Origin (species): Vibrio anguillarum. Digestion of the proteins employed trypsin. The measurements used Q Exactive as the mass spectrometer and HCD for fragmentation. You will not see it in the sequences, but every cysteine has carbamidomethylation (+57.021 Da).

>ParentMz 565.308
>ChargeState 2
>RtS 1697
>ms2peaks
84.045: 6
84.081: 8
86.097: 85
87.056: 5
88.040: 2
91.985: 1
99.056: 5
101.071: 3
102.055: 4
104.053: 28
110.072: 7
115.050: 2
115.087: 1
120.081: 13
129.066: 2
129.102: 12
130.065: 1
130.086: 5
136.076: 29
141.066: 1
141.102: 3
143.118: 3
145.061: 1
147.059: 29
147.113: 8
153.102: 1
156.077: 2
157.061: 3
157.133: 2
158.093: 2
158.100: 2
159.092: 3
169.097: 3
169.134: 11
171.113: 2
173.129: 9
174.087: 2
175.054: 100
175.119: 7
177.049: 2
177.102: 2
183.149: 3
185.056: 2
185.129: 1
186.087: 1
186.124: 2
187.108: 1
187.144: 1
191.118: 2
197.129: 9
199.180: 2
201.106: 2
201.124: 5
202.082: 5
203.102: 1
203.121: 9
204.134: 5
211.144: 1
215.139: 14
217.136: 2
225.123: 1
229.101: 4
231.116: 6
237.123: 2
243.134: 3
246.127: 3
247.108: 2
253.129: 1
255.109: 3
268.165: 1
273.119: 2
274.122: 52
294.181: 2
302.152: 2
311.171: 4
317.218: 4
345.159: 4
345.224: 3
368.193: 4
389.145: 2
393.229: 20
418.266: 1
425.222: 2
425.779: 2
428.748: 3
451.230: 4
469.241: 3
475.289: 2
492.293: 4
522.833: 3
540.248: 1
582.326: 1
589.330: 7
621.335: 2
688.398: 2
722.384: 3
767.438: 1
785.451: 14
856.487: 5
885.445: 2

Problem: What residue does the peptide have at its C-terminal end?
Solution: Lysine, K.

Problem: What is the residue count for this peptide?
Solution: 11 amino acid residues.

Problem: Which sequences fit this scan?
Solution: (carb)-MVAPVNGTIGK
ID confidence: 90%

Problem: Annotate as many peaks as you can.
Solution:
147.113 y(1)
204.134 y(2)
317.218 y(3)
418.266 y(4)
475.289 y(5)
589.330 y(6)
688.398 y(7)
785.451 y(8)
393.229 y(8)++
856.487 y(9)
428.748 y(9)++
175.054 b(1)
274.122 b(2)
345.159 b(3)
129.102 y(1)-H2O
130.086 y(1)-NH3
186.124 y(2)-H2O
187.108 y(2)-NH3
767.438 y(8)-H2O
147.059 a(1)
246.127 a(2)
141.102 int(AP-CO)
143.118 int(VA-CO)
169.097 int(AP)
169.134 int(PV-CO)
171.113 int(VA)
187.144 int(TI-CO)
197.129 int(PV)
215.139 int(TI)
255.109 int(NGT-H2O)
268.165 int(VAP)
273.119 int(NGT)
311.171 int(PVN)
368.193 int(PVNG)
469.241 int(PVNGT)
582.326 int(PVNGTI)
84.081 imm(K-NH3)
86.097 imm(L/I)
87.056 imm(N)
104.053 imm(M)

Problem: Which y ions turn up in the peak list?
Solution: y1, y2, y3, y4, y5, y6, y7, y8 and y9.